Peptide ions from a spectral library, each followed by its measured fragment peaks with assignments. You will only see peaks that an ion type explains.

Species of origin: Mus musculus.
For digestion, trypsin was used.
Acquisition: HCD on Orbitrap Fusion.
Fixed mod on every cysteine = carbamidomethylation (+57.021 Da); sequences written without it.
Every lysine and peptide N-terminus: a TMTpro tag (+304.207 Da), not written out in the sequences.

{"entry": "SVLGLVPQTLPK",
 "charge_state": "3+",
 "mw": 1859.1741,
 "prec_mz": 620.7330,
 "peakList": [[101.071, 4, "imm. Q"], [198.124, 6, "int. PQ-CO"], [226.119, 24, "int. PQ"], [274.690, 10, "y2++"], [305.215, 10, "tag ion"], [309.156, 39, "int. PQT-H2O"], [327.167, 21, "int. PQT"], [392.248, 8, "b1"], [451.321, 37, "y1"], [463.322, 4, "a2"], [485.306, 4, "y6-H2O++"], [491.316, 11, "b2"], [548.374, 100, "y2"], [604.402, 8, "b3"], [661.423, 46, "b4"], [746.513, 15, "a5"], [762.505, 8, "y4"], [774.507, 67, "b5"], [845.578, 7, "a6"], [873.574, 47, "b6"], [987.624, 6, "y6"]]}
Confidence in the match: near certain, 99%

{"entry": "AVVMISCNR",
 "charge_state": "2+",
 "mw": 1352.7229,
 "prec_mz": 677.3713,
 "peakList": [[158.093, 18, "y1-NH3"], [175.119, 100, "y1"], [272.136, 28, "y2-NH3"], [305.215, 66, "tag ion"], [348.256, 21, "a1"], [376.253, 69, "b1"], [432.170, 21, "y3-NH3"], [475.319, 40, "b2"], [519.198, 33, "y4-NH3"], [536.224, 26, "y4"], [574.390, 97, "b3"], [705.432, 83, "b4"], [818.517, 50, "b5"], [879.421, 32, "y7"], [978.480, 60, "y8"]]}
Confidence in the match: near certain, 99%

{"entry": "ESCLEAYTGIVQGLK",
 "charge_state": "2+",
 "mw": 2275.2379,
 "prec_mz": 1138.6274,
 "peakList": [[305.214, 29, "tag ion"], [434.258, 50, "b1"], [451.322, 100, "y1"], [521.290, 23, "b2"], [564.405, 23, "y2"], [621.428, 62, "y3"], [653.329, 16, "a3"], [681.321, 29, "b3"], [749.485, 40, "y4"], [794.407, 42, "b4"], [848.555, 33, "y5"], [923.449, 80, "b5"], [994.487, 90, "b6"], [1018.664, 23, "y7"], [1019.665, 24, "y7 isotope"], [1119.711, 33, "y8"], [1130.127, 21, "precursor-NH3++"], [1157.547, 35, "b7"], [1258.595, 17, "b8"], [1353.807, 18, "y10"], [1428.696, 18, "b10"], [1429.703, 23, "b10 isotope"]]}
Confidence in the match: near certain, 99%

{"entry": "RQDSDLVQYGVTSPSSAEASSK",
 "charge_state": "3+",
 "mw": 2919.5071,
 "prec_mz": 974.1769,
 "peakList": [[352.705, 27, "b3++"], [451.321, 27, "y1"], [453.736, 38, "b5++"], [538.354, 53, "y2"], [623.842, 100, "b8++"], [625.387, 48, "y3"], [696.425, 62, "y4"], [733.885, 100, "b10++"], [783.419, 46, "b11++"], [824.936, 27, "b12-H2O++"], [906.462, 28, "b5"], [1113.058, 23, "b18++"], [1167.625, 75, "y9"], [1246.681, 31, "b8"]]}
Confidence in the match: near certain, 99%

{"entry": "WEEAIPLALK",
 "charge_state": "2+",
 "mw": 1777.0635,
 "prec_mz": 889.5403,
 "peakList": [[102.055, 6, "imm. E"], [282.182, 11, "int. AIP"], [305.216, 24, "tag ion"], [451.322, 96, "y1"], [491.292, 11, "b1"], [564.406, 34, "y2"], [620.338, 13, "b2"], [635.442, 21, "y3"], [721.386, 7, "a3"], [749.381, 33, "b3"], [792.425, 9, "a4"], [820.419, 66, "b4"], [845.580, 100, "y5"], [905.506, 9, "a5"], [933.502, 70, "b5"], [1287.784, 8, "y9"]]}
Confidence in the match: near certain, 99%